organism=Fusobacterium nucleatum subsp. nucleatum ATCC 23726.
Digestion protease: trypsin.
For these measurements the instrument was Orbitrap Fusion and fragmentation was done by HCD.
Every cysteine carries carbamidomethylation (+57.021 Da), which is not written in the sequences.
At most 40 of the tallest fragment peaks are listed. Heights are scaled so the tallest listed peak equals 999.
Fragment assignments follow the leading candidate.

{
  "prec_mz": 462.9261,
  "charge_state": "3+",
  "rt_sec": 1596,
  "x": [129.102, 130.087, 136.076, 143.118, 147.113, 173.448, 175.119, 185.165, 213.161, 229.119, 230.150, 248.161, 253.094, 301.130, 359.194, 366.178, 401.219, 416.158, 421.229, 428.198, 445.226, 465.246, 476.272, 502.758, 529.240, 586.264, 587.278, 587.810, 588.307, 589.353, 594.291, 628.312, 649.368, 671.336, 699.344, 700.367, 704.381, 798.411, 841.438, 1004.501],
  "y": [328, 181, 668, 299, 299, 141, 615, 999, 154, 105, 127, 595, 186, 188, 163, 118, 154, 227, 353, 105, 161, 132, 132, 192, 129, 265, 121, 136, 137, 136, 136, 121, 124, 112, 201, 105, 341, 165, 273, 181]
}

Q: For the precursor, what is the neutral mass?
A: By the relation M = (m/z − 1.00728) × 3, M is 1385.756 Da.

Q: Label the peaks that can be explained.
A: 147.113 = y1 +K, 248.161 = y2 +T, 476.272 = y4 +VE, 589.353 = y5 +I, 704.381 = y6 +D, 841.438 = y7 +H, 421.229 = y7(2+), 1004.501 = y8 +Y, 502.758 = y8(2+), 587.810 = y10(2+) +GI, 213.161 = b2 +LV, 798.411 = b7, 129.102 = y1-H2O, 130.087 = y1-NH3, 230.150 = y2-H2O, 359.194 = y3-H2O, 185.165 = a2, 229.119 = int(DI), 253.094 = int(HD), 301.130 = int(YH), 366.178 = int(HDI), 416.158 = int(YHD), 465.246 = int(HDIV), 529.240 = int(IYHD), 136.076 = immonium Y, 588.307 = y10(2+) 13C

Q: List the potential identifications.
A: LVGIYHDIVETK
Confidence: high, 99%
Alternatives: n/a

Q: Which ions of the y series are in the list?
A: y1, y2, y4, y5, y6, y7, y8 and y10.

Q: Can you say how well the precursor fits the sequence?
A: Calculation gives m/z 462.9258, hence an error of +0.7 ppm.

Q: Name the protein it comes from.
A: ParB/Sulfiredoxin domain-containing protein (HMPREF0397_1791, D5RF06), residues 176 to 187.

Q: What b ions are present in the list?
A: b2 and b7.